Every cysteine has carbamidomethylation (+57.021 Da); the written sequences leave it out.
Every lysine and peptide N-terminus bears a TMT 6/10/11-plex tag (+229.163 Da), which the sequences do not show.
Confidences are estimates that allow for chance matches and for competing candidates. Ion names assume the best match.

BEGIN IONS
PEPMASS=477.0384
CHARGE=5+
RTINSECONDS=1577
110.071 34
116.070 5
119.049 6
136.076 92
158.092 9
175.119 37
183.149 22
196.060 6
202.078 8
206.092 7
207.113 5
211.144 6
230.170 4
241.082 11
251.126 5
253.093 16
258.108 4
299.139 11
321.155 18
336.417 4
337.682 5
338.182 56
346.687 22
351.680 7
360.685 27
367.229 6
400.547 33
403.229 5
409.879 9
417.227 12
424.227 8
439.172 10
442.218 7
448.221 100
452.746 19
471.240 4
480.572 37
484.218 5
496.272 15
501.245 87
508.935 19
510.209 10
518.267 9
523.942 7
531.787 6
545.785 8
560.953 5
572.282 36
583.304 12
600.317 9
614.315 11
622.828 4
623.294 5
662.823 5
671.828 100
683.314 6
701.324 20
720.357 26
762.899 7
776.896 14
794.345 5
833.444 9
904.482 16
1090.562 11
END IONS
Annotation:
y1: 175.119
y2: 338.182
y3: 501.245
y3^2: 251.126
y4: 572.282
y5: 701.324
b1: 367.229
b2: 496.272
b3: 583.304
b4: 720.357
b4^2: 360.685
b5: 833.444
b5^2: 417.227
b6: 904.482
b6^2: 452.746
b7: 1090.562
b7^2: 545.785
b8^2: 614.315
b8^3: 409.879
b9^2: 671.828
b9^3: 448.221
b10^3: 480.572
b11^2: 776.896
b11^3: 518.267
b12^3: 560.953
y1-NH3: 158.092
y2-NH3: 321.155
y3-NH3: 484.218
y5-H2O: 683.314
b4-H2O^2: 351.680
b9-H2O^2: 662.823
int PL-CO: 183.149
int PL: 211.144
int HD: 253.093
int QE: 258.108
int WHD: 439.172
int AWHD: 510.209
Imm-H: 110.071
Imm-Y: 136.076
tag ion: 230.170
Proposed sequence: HESHLAWHDPLQEAYYR, probability 99%
Formula: C106[13C]4H154N29[15N]O30 | Calculated mass: 2380.1552 Da | Error: +0.2 ppm | Bonds covered: 16 of 16 | From protein: OmpA family protein (EU348_05915, A0A411DK75) | Position in protein: 279-295 | Measured neutral mass: 2380.156 Da | Residues the ladder does not order: none

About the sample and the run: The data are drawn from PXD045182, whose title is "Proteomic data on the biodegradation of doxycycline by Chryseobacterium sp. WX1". Derived from Chryseobacterium sp. P567. Sample conditions: strain: WX1; material: cells; time: 24 h; medium: doxycycline degradation medium. Protease: trypsin. Tandem mass spectra were obtained on Orbitrap Exploris 480 by means of HCD fragmentation.